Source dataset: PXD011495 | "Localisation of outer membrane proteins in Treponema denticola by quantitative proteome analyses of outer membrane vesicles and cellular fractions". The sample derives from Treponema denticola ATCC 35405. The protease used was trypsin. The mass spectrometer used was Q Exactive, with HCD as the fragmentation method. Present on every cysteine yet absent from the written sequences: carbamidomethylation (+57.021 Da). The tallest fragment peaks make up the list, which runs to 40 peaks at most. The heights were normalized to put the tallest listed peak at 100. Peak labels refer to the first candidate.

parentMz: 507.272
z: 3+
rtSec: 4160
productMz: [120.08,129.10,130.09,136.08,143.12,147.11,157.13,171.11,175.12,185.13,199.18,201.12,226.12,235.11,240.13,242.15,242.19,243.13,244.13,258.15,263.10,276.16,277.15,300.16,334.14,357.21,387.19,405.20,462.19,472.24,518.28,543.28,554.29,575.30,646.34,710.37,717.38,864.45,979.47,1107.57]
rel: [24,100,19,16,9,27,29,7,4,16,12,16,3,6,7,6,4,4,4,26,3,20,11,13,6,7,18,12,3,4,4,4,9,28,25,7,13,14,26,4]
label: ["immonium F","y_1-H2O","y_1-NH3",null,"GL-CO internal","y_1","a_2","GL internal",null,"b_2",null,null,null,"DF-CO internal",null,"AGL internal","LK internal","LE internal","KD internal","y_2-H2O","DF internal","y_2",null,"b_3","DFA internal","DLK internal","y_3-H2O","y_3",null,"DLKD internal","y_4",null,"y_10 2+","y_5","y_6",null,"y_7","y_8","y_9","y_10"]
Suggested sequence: IADLKDFAAGLEEK - almost certain, 99%
Modifications: none
Chemical formula: C68H110N16O23
Theoretical neutral mass: 1518.7930 Da
Intensity explained: 85%
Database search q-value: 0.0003